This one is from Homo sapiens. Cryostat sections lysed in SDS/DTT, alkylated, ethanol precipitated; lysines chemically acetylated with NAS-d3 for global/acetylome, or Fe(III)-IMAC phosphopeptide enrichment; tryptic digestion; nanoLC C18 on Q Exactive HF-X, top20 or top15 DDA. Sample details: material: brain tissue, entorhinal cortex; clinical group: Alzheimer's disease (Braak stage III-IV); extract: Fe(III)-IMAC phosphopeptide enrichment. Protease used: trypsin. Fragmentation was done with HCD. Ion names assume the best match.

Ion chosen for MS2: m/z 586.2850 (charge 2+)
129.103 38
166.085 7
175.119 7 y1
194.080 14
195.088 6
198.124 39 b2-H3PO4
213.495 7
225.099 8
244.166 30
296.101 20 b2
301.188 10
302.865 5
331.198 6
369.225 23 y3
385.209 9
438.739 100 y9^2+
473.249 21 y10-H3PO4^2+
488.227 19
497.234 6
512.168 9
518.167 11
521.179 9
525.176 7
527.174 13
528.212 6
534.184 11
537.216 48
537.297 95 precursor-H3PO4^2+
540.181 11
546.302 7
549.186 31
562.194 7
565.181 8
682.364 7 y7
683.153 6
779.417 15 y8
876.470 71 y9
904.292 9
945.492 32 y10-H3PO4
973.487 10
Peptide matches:
  KS[Phospho]PPANGAPPR - 99%
Chemical formula: C47H79N16O17P | Protein's organism: Homo sapiens | Measured neutral mass: 1170.555 Da